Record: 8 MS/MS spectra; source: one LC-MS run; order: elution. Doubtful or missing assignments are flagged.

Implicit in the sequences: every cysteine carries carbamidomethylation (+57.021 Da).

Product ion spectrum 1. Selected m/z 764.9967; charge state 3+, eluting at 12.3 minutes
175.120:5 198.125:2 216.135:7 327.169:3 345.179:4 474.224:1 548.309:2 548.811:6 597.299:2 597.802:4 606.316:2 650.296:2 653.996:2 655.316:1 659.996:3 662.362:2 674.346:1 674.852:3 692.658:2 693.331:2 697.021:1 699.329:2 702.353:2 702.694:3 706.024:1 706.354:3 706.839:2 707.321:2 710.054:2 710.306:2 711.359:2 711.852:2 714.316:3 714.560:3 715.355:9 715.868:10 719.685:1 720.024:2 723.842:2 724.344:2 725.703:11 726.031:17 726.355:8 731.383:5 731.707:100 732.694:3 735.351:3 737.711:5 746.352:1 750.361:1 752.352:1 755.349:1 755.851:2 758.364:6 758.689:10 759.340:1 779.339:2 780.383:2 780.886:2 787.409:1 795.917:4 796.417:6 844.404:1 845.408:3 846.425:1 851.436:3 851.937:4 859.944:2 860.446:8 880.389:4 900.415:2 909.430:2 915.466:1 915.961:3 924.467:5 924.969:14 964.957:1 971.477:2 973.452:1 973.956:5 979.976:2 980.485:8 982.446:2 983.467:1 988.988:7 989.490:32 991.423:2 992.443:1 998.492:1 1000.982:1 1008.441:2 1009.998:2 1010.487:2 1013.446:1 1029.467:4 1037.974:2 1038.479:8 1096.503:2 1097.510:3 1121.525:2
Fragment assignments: y_6 (650.296) | y_7 +E (779.339) | y_8 +T (880.389) | y_9 +Q (1008.441) | y_10 +L (1121.525) | y_13++ +QEM (755.349) | y_9-NH3 (991.423) | y_13++ M+1 (755.851)
Proposed peptides:
* RS[Phospho]SEDKQEMLQTEGSQCAK at M+1: 0.25
* RSS[Phospho]EDKQEMLQTEGSQCAK at M+1: 0.25

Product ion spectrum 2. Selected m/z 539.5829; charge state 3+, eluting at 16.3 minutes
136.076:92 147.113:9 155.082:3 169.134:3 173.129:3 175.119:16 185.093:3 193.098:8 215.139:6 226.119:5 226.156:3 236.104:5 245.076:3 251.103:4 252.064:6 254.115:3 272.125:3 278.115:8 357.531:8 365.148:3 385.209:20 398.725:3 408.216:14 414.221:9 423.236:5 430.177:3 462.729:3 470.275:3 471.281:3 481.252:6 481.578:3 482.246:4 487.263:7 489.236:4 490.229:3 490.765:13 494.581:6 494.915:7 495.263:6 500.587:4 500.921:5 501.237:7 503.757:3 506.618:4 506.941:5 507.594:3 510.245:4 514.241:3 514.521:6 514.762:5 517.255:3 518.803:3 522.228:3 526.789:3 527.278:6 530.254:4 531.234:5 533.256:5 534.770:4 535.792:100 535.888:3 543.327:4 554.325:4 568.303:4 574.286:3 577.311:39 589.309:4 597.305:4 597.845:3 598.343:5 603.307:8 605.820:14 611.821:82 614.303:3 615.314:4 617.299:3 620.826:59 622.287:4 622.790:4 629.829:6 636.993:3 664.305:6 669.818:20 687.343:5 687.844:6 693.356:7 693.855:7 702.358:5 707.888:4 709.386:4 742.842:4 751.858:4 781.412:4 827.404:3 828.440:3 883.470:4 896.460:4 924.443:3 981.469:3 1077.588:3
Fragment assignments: y_1 +R (175.119) | y_7++ (423.236) | y_8++ +Q (487.263) | y_9++ +P (535.792) | y_11++ +ST[Phospho] (669.818) | y_12+++ +Y (501.237) | b_3 +GGY (278.115) | b_4 +S (365.148) | y_5-NH3 (614.303) | y_7-NH3 (828.440) | y_9-H2O++ (526.789) | y_9-NH3++ (527.278) | y_10-H3PO4++ (577.311) | y_10-H2O++ (617.299) | y_11-H3PO4++ (620.826) | y_12-H3PO4++ (702.358) | y_12-NH3++ (742.842) | int TL (215.139) | int PQ (226.119) | int YS (251.103) | imm. Y (136.076)
Proposed peptides:
* GGYST[Phospho]PQTLANRDR at M+1: 0.99
Formula: C63H103N22O26P
From protein: Calcium-activated potassium channel subunit alpha-1 (Kcnma1, Q08460)
Order taken from the database: T8-D13

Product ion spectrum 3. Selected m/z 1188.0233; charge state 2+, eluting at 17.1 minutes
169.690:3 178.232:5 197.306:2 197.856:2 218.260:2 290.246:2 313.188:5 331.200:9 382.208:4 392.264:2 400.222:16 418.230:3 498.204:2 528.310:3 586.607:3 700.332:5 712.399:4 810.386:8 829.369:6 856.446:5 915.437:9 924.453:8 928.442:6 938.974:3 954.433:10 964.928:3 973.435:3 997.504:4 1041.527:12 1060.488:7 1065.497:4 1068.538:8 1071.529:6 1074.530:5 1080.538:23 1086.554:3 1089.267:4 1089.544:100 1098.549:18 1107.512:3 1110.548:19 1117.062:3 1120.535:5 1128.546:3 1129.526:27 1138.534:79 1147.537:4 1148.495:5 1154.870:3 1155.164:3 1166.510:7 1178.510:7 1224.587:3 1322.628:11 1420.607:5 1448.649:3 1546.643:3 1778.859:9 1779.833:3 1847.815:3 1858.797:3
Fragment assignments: y_3 +PSK (331.200) | y_4 +S[Phospho] (498.204) | y_7 +PSK (810.386) | y_9 +GS (954.433) | y_11 +PD (1166.510) | b_6 (700.332) | b_7 +E (829.369) | b_8 +V (928.442) | b_9 +L (1041.527) | b_12 +S[Phospho]PD (1420.607) | y_3-H2O (313.188) | y_4-H3PO4 (400.222) | y_5-H3PO4 (528.310) | y_7-H3PO4 (712.399) | y_9-H3PO4 (856.446) | y_11-H3PO4 (1068.538) | y_11-H2O (1148.495) | b_10-H3PO4 (1110.548) | b_12-H3PO4 (1322.628) | b_14-H2O (1546.643) | b_17-H3PO4 (1778.859) | b_18-H3PO4++ (973.435) | precursor-H3PO4++ (1138.534) | precursor-H2O++ (1178.510)
Proposed peptides:
* SPERTEEVLS[Phospho]PDGSPSKS[Phospho]PSK at M+1: 0.98
Formula: C92H154N26O43P2
From protein: Gamma-adducin (Add3, Q9QYB5)
Order taken from the database: S1-E6, P11-D12, G13-S14, P15-K17, P19-K21

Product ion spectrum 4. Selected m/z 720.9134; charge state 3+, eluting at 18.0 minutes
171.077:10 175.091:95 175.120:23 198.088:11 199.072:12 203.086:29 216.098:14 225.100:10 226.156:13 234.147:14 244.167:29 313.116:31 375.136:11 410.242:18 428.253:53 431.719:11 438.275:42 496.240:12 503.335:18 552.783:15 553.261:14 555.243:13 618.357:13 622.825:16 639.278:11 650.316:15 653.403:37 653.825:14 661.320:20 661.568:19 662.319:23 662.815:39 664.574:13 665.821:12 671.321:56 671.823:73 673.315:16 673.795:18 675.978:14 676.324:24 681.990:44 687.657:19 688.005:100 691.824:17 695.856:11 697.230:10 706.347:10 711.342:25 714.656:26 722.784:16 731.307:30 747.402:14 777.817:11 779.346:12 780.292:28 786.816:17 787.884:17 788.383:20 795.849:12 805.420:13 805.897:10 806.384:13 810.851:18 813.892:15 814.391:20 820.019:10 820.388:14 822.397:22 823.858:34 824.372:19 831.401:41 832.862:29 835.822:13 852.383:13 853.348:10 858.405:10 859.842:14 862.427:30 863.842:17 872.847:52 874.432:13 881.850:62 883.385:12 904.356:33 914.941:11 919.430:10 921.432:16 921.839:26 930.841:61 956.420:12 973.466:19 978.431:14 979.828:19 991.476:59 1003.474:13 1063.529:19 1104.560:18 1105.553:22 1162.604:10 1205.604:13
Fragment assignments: y_2 +PK (244.167) | y_4 +PS (428.253) | y_6 +PK (653.403) | y_17++ (979.828) | y_18+++ +M (697.230) | b_2 +AM (203.086) | b_4 +GD (375.136) | y_2-H2O (226.156) | y_4-H2O (410.242) | y_12-H3PO4++ (639.278) | y_13-H3PO4++ (722.784) | y_14-H3PO4++ (780.292) | y_17-H3PO4++ (930.841) | a_2 (175.091)
Proposed peptides:
* AMGDEDS[Phospho]GDS[Phospho]DTS[Phospho]PKPSPK: 0.70
* AMGDEDS[Phospho]GDSDT[Phospho]S[Phospho]PKPSPK: 0.20
* AMGDEDS[Phospho]GDS[Phospho]DT[Phospho]SPKPSPK: 0.05
From protein: Disks large-associated protein 1 (Dlgap1, Q9D415)

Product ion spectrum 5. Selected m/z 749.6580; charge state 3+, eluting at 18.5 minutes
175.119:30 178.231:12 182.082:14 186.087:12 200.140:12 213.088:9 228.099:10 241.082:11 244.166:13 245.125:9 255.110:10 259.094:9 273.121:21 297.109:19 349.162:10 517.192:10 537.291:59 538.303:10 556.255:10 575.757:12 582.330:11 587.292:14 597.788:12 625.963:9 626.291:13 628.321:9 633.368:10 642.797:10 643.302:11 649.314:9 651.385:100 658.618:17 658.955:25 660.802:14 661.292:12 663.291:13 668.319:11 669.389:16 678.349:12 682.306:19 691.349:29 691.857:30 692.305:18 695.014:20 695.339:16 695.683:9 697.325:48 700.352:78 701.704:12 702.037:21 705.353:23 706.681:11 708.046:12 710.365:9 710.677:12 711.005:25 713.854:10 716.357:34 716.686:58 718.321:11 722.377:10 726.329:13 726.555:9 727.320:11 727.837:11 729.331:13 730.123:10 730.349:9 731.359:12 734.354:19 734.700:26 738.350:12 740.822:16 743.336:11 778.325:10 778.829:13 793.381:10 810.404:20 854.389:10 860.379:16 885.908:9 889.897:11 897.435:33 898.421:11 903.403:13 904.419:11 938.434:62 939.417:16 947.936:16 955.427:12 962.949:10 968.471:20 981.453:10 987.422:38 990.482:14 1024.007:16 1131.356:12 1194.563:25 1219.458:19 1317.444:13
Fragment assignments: y_1 +R (175.119) | y_4 +PQH (537.291) | y_5 +C (697.325) | y_5++ (349.162) | y_6 +L (810.404) | y_7 +S (897.435) | y_8 +A (968.471) | y_10 +PE (1194.563) | y_10++ (597.788) | y_13++ +HGS[Phospho] (778.325) | y_17++ (987.422) | b_3 +AGG (186.087) | b_4 +S (273.121) | y_6-NH3 (793.381) | y_12-H3PO4++ (660.802) | y_13-H3PO4++ (729.331) | y_15-H3PO4++ (854.389) | y_16-H3PO4++ (889.897) | y_17-H3PO4++ (938.434) | b_4-H2O (255.110) | b_16-H3PO4++ (726.329) | a_4 (245.125) | int PASYH (556.255) | y_13++ M+1 (778.829)
Proposed peptides:
* AGGSPASYHGS[Phospho]PEASLCPQHR at M+1: 0.98
Formula: C90H137N30O34PS
From protein: MKIAA1065 protein (Epn2, Q69ZS5)
Order taken from the database: A1-G3, P5-Y8, H9-S11, P12-E13, P18-H20

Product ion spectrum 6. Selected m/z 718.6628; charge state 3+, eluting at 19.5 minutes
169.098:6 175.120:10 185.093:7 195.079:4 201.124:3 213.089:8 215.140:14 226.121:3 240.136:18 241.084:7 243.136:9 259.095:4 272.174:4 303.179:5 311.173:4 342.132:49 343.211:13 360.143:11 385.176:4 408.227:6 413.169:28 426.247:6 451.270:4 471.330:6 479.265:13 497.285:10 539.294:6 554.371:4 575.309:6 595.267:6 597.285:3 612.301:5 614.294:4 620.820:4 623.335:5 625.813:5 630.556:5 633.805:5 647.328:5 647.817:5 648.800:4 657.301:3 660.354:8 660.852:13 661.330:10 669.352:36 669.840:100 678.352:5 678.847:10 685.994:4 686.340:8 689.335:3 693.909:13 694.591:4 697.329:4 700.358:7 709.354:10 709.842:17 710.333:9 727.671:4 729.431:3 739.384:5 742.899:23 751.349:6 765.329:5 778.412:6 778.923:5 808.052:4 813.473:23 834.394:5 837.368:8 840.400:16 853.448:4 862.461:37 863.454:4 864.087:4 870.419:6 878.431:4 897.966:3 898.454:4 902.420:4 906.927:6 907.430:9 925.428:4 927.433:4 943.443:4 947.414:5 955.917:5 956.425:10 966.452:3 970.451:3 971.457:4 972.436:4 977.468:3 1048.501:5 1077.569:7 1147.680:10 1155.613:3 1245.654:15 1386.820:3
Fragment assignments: y_1 +R (175.120) | y_3 +PA (343.211) | y_5 +AT[Phospho] (595.267) | y_7 +NQ (837.368) | y_17++ (955.917) | b_2 +IE (243.136) | b_6 (597.285) | y_4-H3PO4 (426.247) | y_5-H3PO4 (497.285) | y_7-H3PO4 (739.384) | y_16-H3PO4++ (878.431) | y_17-H3PO4++ (906.927) | y_17-NH3++ (947.414) | y_18-H3PO4++ (971.457) | a_2 (215.140) | y_17-H3PO4++ M+1 (907.430) | y_17++ M+1 (956.425)
Proposed peptides:
* IEGPAEKETETMNQAT[Phospho]PAR at M+1: 0.90
Formula: C85H142N25O36PS
Order taken from the database: I1-E2, G3-E6, K7-M12, N13-Q14, A15-T16, P17-A18

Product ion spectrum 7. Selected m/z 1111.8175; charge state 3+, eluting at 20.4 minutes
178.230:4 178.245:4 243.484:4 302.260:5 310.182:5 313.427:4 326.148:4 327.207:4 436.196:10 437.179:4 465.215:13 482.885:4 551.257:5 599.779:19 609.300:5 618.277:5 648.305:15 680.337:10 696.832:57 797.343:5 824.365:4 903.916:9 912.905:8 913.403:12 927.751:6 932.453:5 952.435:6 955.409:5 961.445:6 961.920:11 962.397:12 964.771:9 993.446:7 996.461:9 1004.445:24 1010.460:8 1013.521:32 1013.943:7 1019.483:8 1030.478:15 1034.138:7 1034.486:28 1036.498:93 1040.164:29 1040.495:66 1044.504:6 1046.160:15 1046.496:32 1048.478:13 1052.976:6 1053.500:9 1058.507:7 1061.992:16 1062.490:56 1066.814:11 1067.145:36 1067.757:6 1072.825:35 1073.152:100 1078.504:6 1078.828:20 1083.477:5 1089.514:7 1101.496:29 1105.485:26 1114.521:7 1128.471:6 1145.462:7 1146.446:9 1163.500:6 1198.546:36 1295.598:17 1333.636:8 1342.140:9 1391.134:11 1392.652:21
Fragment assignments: y_4 (465.215) | y_9 (1004.445) | y_10 +P (1101.496) | y_10++ (551.257) | y_11 +P (1198.546) | y_11++ (599.779) | y_12 +P (1295.598) | y_12++ (648.305) | y_13 +P (1392.652) | y_13++ (696.832) | y_19++ (1036.498) | y_25++ (1391.134) | y_10-H2O (1083.477) | y_21-H3PO4++ (1114.521) | y_25-H3PO4++ (1342.140) | b_3-H3PO4 (326.148) | precursor-H3PO4+++ (1078.828) | precursor-H2O+++ (1105.485) | int PTK (327.207) | int PPREE (609.300) | int PPREEA (680.337)
Proposed peptides:
* QQS[Phospho]QPTKESS[Phospho]PPREEAPPPPPPTEDSCAK at M+1: 0.60
* QQS[Phospho]QPTKES[Phospho]SPPREEAPPPPPPTEDSCAK at M+1: 0.20

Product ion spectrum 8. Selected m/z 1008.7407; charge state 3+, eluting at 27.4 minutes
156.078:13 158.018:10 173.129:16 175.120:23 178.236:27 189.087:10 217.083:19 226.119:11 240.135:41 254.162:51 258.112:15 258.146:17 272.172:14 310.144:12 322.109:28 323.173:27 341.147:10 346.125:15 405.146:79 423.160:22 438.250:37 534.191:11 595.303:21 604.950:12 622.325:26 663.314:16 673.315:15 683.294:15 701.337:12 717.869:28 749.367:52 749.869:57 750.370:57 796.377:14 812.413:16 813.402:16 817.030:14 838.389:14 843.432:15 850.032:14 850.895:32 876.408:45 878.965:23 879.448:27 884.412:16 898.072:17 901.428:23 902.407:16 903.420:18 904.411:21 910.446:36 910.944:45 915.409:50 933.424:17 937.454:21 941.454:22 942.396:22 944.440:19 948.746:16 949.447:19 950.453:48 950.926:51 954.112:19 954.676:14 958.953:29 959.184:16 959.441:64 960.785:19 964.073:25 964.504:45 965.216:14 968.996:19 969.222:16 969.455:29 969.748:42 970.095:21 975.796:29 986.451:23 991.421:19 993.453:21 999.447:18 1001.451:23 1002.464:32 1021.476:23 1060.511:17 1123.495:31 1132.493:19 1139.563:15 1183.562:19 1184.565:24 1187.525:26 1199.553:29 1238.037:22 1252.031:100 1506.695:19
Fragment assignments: b_2 +SE (217.083) | b_3 +E (346.125) | b_15++ (850.895) | b_16++ +E (915.409) | b_17++ +A (950.926) | b_18++ +T (1001.451) | b_20++ +ED (1123.495) | b_21++ +Q (1187.525) | b_22++ +E (1252.031) | y_3-H3PO4 (322.109) | y_4-H3PO4 (423.160) | b_6-NH3 (683.294) | a_2 (189.087)
Proposed peptides:
* SEEKPETVEEEDRAAEATEDQETS[Phospho]M[Oxidation]S at M+1: 0.60
* SEEKPETVEEEDRAAEATEDQET[Phospho]SM[Oxidation]S at M+1: 0.15

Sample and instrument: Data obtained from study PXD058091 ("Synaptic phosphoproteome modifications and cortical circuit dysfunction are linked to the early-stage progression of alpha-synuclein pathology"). Sample organism: Mus musculus. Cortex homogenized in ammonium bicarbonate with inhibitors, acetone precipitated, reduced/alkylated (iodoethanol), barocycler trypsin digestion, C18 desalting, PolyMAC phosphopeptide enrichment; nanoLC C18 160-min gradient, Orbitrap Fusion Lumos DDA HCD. Recorded for this sample: strain: C57; material: sensorimotor cortex homogenate; treatment: alpha-synuclein preformed fibrils; time: 3 months post-injection; extract: phosphopeptide enrichment (PolyMAC). The protease used was trypsin. Run on Orbitrap Fusion Lumos, fragmented with HCD.